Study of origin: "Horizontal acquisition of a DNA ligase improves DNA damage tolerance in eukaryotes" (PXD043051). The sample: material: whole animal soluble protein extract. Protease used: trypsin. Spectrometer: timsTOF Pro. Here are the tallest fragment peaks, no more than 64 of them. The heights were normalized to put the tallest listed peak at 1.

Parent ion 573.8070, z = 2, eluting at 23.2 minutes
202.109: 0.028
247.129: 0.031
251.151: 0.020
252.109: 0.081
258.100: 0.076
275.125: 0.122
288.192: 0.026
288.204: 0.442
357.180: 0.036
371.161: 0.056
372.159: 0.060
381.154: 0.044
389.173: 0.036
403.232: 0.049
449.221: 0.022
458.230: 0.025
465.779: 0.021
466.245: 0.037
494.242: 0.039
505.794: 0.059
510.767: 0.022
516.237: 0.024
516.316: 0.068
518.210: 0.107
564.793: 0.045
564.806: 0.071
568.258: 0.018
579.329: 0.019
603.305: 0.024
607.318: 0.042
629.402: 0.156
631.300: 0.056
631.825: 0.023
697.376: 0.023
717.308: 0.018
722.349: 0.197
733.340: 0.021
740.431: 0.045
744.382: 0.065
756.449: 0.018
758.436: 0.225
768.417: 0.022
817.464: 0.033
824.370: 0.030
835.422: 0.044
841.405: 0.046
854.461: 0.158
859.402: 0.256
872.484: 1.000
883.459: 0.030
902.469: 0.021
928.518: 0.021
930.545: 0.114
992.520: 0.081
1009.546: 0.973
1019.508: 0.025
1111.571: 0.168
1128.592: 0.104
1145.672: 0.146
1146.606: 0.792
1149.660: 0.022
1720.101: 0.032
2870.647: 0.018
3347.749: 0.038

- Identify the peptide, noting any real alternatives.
  HHNELLDLR [99%]

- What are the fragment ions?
  288.204 → y2
403.232 → y3
516.316 → y4
629.402 → y5
758.436 → y6
872.484 → y7
1009.546 → y8
275.125 → b2
389.173 → b3
518.210 → b4
631.300 → b5
744.382 → b6
859.402 → b7
740.431 → y6-H2O
854.461 → y7-H2O
992.520 → y8-NH3
371.161 → b3-H2O
841.405 → b7-H2O
247.129 → a2
603.305 → a5
564.793 → parent-H2O++
1146.606 → parent
252.109 → int(HN)
357.180 → int(NEL)
381.154 → int(HNE)

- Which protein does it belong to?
  MIF4G domain-containing protein (XAT740_LOCUS45282, A0A815Z5A5, Adineta ricciae), residues 724 to 732 (other genes whose proteins hold it: 2).

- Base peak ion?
  The peak at m/z 872.484 comes from y7, that is, the last 7 residues (NELLDLR), charge 1+.